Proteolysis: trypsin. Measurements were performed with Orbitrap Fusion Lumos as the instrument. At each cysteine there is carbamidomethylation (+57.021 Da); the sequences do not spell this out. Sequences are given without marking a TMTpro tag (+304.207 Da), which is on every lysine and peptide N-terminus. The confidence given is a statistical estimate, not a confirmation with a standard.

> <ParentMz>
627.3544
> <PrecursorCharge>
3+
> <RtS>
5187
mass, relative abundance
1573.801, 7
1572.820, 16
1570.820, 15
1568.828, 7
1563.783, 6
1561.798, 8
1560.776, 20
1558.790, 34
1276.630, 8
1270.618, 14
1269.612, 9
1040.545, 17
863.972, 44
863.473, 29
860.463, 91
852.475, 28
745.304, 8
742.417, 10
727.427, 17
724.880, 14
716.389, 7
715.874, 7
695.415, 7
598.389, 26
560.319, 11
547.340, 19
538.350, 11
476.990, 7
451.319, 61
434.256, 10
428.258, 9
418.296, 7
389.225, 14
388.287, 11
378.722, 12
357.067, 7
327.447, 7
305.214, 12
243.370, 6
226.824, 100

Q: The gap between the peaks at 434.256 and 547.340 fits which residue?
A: The distance between the peaks is 113.084, which fits the residue mass of leucine or isoleucine (L/I), 113.084.

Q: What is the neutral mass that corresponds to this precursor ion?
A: 1879.041 Da = 3 × (m/z − 1.00728).

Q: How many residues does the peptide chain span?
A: A total of 11 residues.

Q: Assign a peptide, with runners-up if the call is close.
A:
- EIFTGMGIEFK: 0.99

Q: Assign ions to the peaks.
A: [(305.214, "cleaved tag"), (434.256, "b(1)"), (451.319, "y(1)"), (547.340, "b(2)"), (598.389, "y(2)"), (727.427, "y(3)"), (852.475, "b(5)"), (1040.545, "b(7)")]